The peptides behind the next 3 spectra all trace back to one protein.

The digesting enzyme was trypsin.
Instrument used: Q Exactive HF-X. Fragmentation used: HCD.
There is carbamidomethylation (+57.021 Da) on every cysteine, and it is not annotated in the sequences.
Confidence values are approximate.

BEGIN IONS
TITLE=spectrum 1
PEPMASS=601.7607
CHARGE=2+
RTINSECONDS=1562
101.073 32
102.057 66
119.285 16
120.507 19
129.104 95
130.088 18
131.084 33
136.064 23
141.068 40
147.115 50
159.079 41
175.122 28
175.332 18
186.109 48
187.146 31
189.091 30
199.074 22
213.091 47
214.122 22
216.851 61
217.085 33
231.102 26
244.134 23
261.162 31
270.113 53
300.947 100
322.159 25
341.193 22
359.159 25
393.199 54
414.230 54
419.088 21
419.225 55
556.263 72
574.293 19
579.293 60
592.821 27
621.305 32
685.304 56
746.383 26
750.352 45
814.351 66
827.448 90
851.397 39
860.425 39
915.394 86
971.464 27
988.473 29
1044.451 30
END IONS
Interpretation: ASETEEYAM(ox)R
Posterior probability: 99%
Not ruled out: none
Peaks accounted for: immonium E 102.06, a2+ 131.08, b2-H2O+ 141.07, b2+ 159.08, y1+ 175.12, b3-H2O+ 270.11, y2+ 322.16, y3+ 393.20, y4+ 556.26, y5-CH4SO+ 621.31, y5+ 685.30, y6-CH4SO+ 750.35, y6+ 814.35, y7-CH4SO+ 851.40, y7+ 915.39, y8+ 1044.45

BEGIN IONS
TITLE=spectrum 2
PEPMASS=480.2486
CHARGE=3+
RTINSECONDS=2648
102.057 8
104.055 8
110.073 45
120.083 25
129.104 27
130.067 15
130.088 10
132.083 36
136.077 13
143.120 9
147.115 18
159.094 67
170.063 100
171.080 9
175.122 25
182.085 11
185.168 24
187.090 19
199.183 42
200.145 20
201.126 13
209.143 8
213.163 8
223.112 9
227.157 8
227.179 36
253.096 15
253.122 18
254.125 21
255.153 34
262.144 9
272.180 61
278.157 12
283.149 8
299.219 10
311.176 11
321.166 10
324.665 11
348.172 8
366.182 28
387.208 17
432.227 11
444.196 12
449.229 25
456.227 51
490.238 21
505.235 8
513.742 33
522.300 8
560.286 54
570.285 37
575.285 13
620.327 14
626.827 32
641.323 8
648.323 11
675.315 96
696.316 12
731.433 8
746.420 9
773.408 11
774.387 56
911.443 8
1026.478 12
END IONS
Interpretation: WILDHVDGAQER
Posterior probability: 99%
Not ruled out: none
Peaks accounted for: immonium E 102.06, immonium H 110.07, immonium W 159.09, y1+ 175.12, int. IL-CO 199.18, int. IL 227.18, int. DH 253.10, a2+ 272.18, int. LDH 366.18, y3+ 432.23, y8++ 456.23, y9++ 513.74, y5+ 560.29, y10++ 570.29, y11++ 626.83, y6+ 675.32, y7+ 774.39, y8+ 911.44, y9+ 1026.48

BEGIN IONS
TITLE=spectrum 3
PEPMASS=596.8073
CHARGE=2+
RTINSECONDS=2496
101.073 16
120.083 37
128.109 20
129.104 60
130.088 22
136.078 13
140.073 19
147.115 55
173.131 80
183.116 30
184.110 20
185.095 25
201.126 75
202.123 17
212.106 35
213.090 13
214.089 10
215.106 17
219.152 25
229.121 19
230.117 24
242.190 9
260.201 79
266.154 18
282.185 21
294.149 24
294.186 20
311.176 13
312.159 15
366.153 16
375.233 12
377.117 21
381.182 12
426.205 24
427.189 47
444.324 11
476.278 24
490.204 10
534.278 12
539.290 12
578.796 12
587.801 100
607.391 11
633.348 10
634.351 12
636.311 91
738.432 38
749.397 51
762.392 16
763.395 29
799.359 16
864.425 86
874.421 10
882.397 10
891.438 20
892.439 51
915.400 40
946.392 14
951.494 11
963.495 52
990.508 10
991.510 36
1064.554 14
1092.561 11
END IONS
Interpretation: QTVDICTDLK
Posterior probability: 99%
Not ruled out: none
Peaks accounted for: a1+ 101.07, y1-H2O+ 129.10, y1-NH3+ 130.09, y1+ 147.12, a2+ 202.12, b2-H2O+ 212.11, b2-NH3+ 213.09, int. VD 215.11, int. DI 229.12, b2+ 230.12, y2-H2O+ 242.19, y2+ 260.20, b3-H2O+ 311.18, b3-NH3+ 312.16, y3+ 375.23, int. CTD 377.12, b4-H2O+ 426.21, b4-NH3+ 427.19, y4+ 476.28, int. DICT 490.20, b5-H2O+ 539.29, parent-H2O++ 587.80, y5+ 636.31, y6+ 749.40, y7+ 864.43, b8-H2O+ 915.40, y8+ 963.50, y9+ 1064.55
Probable second peptide in the scan: VTVEEVNAAMK [z=2] - b2+ 201.13, y5+ 534.28, y6+ 633.35, y7+ 762.39, y8+ 891.44, y9+ 990.51

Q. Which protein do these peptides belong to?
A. Glycerol kinase (glpK, A0A1D2L4W1, Brochothrix thermosphacta).

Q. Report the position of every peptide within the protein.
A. QTVDICTDLK (107-116), WILDHVDGAQER (143-154), ASETEEYAMR (326-335).

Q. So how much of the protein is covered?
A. The sequence coverage is 32 of 497 residues, equal to 6%.